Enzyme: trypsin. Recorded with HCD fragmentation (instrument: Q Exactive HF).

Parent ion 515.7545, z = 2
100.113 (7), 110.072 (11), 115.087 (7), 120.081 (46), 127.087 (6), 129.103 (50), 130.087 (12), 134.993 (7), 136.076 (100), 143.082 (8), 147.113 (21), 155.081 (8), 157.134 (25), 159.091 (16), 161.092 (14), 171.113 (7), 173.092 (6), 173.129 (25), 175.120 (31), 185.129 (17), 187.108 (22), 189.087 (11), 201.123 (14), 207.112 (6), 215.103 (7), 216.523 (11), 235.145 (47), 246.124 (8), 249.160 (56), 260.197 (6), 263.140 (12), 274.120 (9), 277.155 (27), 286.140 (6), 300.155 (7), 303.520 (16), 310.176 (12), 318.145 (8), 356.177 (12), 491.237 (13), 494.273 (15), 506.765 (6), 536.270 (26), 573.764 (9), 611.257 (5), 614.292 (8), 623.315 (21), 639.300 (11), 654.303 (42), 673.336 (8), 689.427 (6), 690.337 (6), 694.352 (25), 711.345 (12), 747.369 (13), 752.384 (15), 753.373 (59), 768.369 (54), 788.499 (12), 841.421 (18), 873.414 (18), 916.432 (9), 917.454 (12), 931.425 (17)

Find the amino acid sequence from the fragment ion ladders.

The precursor sits at m/z 515.7545 with charge 2+, so the neutral mass is 1029.494 Da.

The y ladder begins at 19.018 (water plus a proton) and is read from the C-terminus:
y1 175.120: +156.102 = R
y? 614.292: +439.172 = an open gap
y? 711.345: +97.053 = P
y? 768.369: +57.024 = G
y? 931.425: +163.056 = Y
Final y -> MH+: 99.08 = V

From these steps alone: VYGP<gap 439.172>R.

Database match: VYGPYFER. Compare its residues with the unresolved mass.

The gap of 439.172 is YFE, calculated 439.174.
The peptide's calculated mass is 1029.492 Da.

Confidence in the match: confident, 98%
Marked peaks: 136.076 is immonium Y, 768.369 is y6, 235.145 is a2, 120.081 is immonium F, 175.120 is y1, 931.425 is y7, 711.345 is y5, 356.177 is y5(2+), 263.140 is b2, 318.145 is int. YGP, 614.292 is y4